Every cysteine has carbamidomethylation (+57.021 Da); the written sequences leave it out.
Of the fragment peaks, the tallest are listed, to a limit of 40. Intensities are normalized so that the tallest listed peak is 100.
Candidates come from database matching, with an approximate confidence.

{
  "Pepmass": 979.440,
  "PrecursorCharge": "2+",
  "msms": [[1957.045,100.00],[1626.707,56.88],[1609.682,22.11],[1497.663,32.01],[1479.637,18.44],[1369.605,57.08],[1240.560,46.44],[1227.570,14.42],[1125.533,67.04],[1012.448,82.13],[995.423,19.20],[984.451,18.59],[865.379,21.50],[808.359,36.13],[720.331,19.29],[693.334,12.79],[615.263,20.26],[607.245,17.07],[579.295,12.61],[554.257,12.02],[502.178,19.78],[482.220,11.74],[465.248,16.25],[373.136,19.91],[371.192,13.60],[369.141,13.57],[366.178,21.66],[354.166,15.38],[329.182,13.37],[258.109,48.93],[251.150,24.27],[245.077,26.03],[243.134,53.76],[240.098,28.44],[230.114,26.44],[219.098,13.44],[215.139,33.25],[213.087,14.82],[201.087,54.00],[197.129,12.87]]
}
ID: LHDVNNDGFLDEQELEA (0.99)
Modifications: none; From protein: Nucleobindin-2 (Nucb2, P81117); Protein's organism: Mus musculus; Neutral mass: 1956.865 Da; Residues whose order the peaks leave open: L1-H2, E16-A17
Fragment ions: y2-H2O 201.09, internal-EL-CO 215.14, y2 219.10, internal-EQ-CO 230.11, internal-EQ-H2O 240.10, internal-EL 243.13, internal-DE 245.08, b2 251.15, internal-EQ 258.11, b3 366.18, internal-QEL 371.19, internal-DEQ 373.14, b4 465.25, internal-DEQE 502.18, b5 579.30, b6 693.33, b7 808.36, b8 865.38, a9 984.45, b9-NH3 995.42, b9 1012.45, b10 1125.53, b11 1240.56, b12 1369.61, b13 1497.66, b14-NH3 1609.68, b14 1626.71

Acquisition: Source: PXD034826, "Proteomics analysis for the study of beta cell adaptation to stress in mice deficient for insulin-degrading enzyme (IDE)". Sampled organism(s): Mus musculus. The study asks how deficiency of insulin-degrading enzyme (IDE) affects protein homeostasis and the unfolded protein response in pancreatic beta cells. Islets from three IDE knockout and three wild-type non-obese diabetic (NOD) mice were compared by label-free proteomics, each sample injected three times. Conditions of this sample: strain: NOD; material: pancreatic islets. Protease used: trypsin. Mass spectrometer: timsTOF. Processing: isotope clusters collapsed and converted to charge 1; other peaks left as measured.